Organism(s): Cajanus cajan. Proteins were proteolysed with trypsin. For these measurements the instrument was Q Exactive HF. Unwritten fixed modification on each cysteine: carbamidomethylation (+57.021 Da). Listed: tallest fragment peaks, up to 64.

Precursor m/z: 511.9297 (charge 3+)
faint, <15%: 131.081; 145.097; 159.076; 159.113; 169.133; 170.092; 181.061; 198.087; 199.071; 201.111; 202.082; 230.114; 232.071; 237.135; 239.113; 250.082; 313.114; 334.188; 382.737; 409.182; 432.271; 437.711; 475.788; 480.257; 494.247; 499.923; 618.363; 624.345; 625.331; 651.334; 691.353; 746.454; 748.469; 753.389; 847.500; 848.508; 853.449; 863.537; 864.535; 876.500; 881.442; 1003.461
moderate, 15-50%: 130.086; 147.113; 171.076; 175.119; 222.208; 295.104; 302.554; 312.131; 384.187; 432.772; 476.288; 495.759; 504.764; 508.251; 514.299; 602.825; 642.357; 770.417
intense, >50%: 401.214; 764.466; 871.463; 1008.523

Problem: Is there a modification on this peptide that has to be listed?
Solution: The answer is no.

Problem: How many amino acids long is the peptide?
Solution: Residue count: 13.

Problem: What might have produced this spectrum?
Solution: QSNPVHTQQLPER
How sure: secure

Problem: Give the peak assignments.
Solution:
ion	m/z
y1	175.119
y3	401.214
y3++	201.111
y4	514.299
y5	642.357
y6	770.417
y7	871.463
y8	1008.523
y8++	504.764
y10++	602.825
y3-NH3	384.187
y5-H2O	624.345
y5-NH3	625.331
y6-NH3	753.389
y7-H2O	853.449
y8-H2O++	495.759
y11-NH3++	651.334
b2-H2O	198.087
b2-NH3	199.071
b3-H2O	312.131
b3-NH3	313.114
b4-H2O	409.182
b5-H2O	508.251
b8-H2O++	437.711
b9-NH3	1003.461
int SN	202.082
int TQ	230.114
int VH	237.135
int HT	239.113
int PVH	334.188
int PVHTQQ	691.353

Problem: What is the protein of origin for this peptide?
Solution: Rae1-like protein At1g80670 family (KK1_022942, A0A151T0F9), residues 143 to 155 (other genes whose proteins hold it: 1).

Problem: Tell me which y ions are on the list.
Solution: y1, y3, y4, y5, y6, y7, y8 and y10.

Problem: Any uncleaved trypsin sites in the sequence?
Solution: Missed sites: 0.

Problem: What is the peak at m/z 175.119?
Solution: m/z 175.119 is y1: the last residue (R), charge 1+.